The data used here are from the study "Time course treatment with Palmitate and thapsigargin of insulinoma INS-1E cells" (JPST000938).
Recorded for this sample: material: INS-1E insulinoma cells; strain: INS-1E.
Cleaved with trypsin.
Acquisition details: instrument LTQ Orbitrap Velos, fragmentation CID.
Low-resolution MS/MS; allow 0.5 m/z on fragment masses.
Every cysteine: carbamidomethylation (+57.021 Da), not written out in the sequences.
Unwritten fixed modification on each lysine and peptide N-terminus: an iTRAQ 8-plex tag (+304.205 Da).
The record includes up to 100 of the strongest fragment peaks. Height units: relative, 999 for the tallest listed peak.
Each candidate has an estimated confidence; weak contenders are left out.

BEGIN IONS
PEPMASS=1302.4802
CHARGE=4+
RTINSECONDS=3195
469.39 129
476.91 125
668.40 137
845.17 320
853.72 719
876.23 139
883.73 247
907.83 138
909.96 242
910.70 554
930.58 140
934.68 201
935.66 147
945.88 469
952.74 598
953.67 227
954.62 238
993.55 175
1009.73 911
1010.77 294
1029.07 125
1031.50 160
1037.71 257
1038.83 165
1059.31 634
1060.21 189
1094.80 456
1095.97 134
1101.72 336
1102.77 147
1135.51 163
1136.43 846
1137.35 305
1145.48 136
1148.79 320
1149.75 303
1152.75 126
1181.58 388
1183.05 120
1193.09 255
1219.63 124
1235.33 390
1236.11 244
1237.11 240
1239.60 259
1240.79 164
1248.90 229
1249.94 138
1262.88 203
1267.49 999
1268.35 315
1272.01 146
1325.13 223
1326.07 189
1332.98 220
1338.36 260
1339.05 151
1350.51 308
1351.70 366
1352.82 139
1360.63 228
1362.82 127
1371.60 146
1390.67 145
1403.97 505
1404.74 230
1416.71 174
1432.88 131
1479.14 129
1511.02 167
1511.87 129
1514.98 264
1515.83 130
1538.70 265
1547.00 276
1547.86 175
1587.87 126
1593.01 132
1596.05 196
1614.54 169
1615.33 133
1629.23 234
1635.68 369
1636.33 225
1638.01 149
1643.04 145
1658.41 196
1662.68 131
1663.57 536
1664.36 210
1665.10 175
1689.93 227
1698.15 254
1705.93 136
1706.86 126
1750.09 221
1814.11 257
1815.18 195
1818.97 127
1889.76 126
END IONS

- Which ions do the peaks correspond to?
  883.73,y2+ +KK
1101.72,y4+ +AM(+15.99)
1416.71,y7+ +ISD
1814.11,y11+
907.83,y11++
1181.58,y13++ +KD
1267.49,y15++ +GD
952.74,b3+ +QSK
476.91,b3++
1148.79,b5+ +PV
1705.93,b10+
853.72,b10++
1818.97,b11+ +I
945.88,b12++ +A
1009.73,b13++ +Q
1059.31,b14++ +V
1094.80,b15++ +A
1145.48,b16++ +T
934.68,b3-H2O+
935.66,b3-H2O+ isotope
953.67,b3+ isotope
1102.77,y4+ isotope
1706.86,b10+ isotope
1815.18,y11+ isotope

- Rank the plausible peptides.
  QSKPVTTPEEIAQVATISANGDKDIGNIISDAM(+15.99)KK - 0.99

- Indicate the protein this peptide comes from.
  60 kDa heat shock protein, mitochondrial (Hspd1, P63039, Rattus norvegicus), residues 158 to 192 (not unique: other genes encoding it, 2).

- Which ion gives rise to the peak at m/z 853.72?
  Identity of m/z 853.72: b10++ - the first 10 residues (QSKPVTTPEE), charge 2+.

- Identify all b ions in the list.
  b3, b5, b10, b11, b12, b13, b14, b15 and b16.